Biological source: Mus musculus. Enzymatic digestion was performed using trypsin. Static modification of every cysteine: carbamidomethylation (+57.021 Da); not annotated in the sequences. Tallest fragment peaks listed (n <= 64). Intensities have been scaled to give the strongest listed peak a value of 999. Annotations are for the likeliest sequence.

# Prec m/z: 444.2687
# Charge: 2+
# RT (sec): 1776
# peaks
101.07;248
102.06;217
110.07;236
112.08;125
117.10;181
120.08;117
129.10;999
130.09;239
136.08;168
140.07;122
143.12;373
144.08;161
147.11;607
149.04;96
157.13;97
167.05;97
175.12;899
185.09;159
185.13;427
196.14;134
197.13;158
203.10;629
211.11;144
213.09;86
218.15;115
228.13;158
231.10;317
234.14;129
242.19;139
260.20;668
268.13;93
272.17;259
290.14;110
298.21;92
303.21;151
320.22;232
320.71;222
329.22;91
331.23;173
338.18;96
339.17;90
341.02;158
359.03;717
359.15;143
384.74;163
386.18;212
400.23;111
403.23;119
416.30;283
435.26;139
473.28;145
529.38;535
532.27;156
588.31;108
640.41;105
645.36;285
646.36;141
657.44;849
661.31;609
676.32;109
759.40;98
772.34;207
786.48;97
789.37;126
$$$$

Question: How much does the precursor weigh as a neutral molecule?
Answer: 886.523 Da; that is (m/z − 1.00728) times 2.

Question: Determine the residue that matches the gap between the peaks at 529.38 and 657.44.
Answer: The two peaks differ by 128.06; this matches glutamine (Q), residue mass 128.06.

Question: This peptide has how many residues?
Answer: 7 residues long.

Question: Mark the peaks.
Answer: 175.12 (y1 +R); 303.21 (y2 +K); 416.30 (y3 +I); 529.38 (y4 +L); 657.44 (y5 +Q); 329.22 (y5++); 786.48 (y6 +E); 231.10 (b2 +TE); 359.15 (b3 +Q); 640.41 (y5-NH3); 320.71 (y5-NH3++); 384.74 (y6-H2O++); 213.09 (b2-H2O); 203.10 (a2); 435.26 (prec-H2O++); 101.07 (immonium Q); 102.06 (immonium E)

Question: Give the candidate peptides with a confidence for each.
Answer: TEQLIKR
Assignment confidence: 99%

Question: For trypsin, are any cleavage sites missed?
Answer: Cleavage was missed after K6, for a total of 1.

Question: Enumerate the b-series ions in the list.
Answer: b2 and b3.

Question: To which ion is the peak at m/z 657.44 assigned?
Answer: At m/z 657.44: y5, corresponding to the last 5 residues (QLIKR), charge 1+.